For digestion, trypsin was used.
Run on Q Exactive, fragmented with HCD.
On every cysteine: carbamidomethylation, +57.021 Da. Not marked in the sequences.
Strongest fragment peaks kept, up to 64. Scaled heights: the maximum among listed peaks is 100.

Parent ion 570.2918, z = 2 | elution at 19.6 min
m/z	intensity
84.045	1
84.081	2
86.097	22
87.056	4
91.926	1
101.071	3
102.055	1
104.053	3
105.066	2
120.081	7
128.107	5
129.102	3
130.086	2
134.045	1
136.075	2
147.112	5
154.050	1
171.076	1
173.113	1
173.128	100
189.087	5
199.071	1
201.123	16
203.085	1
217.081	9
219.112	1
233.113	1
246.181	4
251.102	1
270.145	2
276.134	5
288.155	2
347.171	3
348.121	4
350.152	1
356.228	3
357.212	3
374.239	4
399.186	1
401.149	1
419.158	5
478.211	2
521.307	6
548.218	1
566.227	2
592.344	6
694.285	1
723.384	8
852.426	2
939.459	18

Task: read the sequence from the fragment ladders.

With m/z 570.2918 and charge 2+, the precursor has a neutral mass of 1138.569 Da.

y ladder (C-terminus first), start = water + proton (19.018):
y1 147.112: +128.094 = K
y2 246.181: +99.069 = V
y3 374.239: +128.058 = Q
y4 521.307: +147.068 = F
y5 592.344: +71.037 = A
y6 723.384: +131.040 = M
y7 852.426: +129.042 = E
y8 939.459: +87.033 = S
Spacing between the final y ion and MH+: 200.12 = possibly L/I + S, or T + V

b series from the N-terminal end, starting value H+ (1.007):
b2 201.123: +200.116 = possibly L/I + S, or T + V
b3 288.155: +87.032 = S

So far the sequence reads [200.116]SEMAFQVK, with masses in place of the unread parts.

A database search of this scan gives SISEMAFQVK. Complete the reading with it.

200.116 Da is SI, whose residues add up to 200.116.
The peptide's calculated mass is 1138.569 Da.

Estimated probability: 99%
Peak labels: {"84.05": "imm E-H2O", "84.08": "imm K-NH3", "86.10": "imm L/I", "101.07": "imm Q", "102.06": "imm E", "104.05": "imm M", "120.08": "imm F", "129.10": "y1-H2O", "130.09": "y1-NH3", "147.11": "y1", "173.13": "a2", "189.09": "internal SE-CO", "199.07": "internal SE-H2O", "201.12": "b2", "203.09": "internal MA", "217.08": "internal SE", "219.11": "internal AF", "246.18": "y2", "270.15": "b3-H2O", "276.13": "internal FQ", "288.16": "b3", "347.17": "internal AFQ", "348.12": "internal SEM", "350.15": "internal MAF", "356.23": "y3-H2O", "357.21": "y3-NH3", "374.24": "y3", "399.19": "b4-H2O", "419.16": "internal SEMA", "478.21": "internal MAFQ", "521.31": "y4", "592.34": "y5", "723.38": "y6", "852.43": "y7", "939.46": "y8"}